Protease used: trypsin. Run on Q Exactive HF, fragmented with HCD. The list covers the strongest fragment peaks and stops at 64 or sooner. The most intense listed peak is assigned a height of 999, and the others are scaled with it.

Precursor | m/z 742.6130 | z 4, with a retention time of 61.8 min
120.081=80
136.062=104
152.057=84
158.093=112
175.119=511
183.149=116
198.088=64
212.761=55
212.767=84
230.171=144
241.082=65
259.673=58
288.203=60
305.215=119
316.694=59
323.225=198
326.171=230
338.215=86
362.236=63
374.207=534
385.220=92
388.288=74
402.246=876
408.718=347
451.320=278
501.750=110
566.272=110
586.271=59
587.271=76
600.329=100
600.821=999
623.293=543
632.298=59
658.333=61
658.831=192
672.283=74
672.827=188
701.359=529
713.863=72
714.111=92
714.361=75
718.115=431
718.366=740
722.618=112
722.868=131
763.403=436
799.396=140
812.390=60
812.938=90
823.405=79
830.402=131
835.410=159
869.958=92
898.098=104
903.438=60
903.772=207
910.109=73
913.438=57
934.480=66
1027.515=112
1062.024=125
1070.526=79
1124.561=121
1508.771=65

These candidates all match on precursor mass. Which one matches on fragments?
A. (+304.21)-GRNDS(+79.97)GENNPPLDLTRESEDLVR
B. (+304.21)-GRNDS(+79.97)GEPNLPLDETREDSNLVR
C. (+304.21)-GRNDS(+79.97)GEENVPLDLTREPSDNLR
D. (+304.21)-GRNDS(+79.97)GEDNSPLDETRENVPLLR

Answer C: (+304.21)-GRNDS(+79.97)GEENVPLDLTREPSDNLR.

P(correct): 99%
Fragment assignments: 175.119 is y1; 288.203 is y2; 402.246 is y3; 701.359 is y6; 830.402 is y7; 600.821 is y10²⁺; 658.333 is y11²⁺; 763.403 is y13²⁺; 812.938 is y14²⁺; 869.958 is y15²⁺; 934.480 is y16²⁺; 1027.515 is y18²⁺; 362.236 is b1; 259.673 is b2²⁺; 316.694 is b3²⁺; 374.207 is b4²⁺; 672.283 is b9²⁺; 158.093 is y1-NH3; 385.220 is y3-NH3; 812.390 is y7-H2O; 1070.526 is y9-NH3; 1508.771 is y13-NH3; 1062.024 is y19-H3PO4²⁺; 408.718 is b5-H3PO4²⁺; 501.750 is b7-H3PO4²⁺; 566.272 is b8-H3PO4²⁺; 623.293 is b9-H3PO4²⁺; 672.827 is b10-H3PO4²⁺; 835.410 is b13-H3PO4²⁺; 718.115 is parent-H3PO4⁴⁺; 326.171 is internal PLD; 305.215 is intact tag; 718.366 is parent-H3PO4⁴⁺ iso1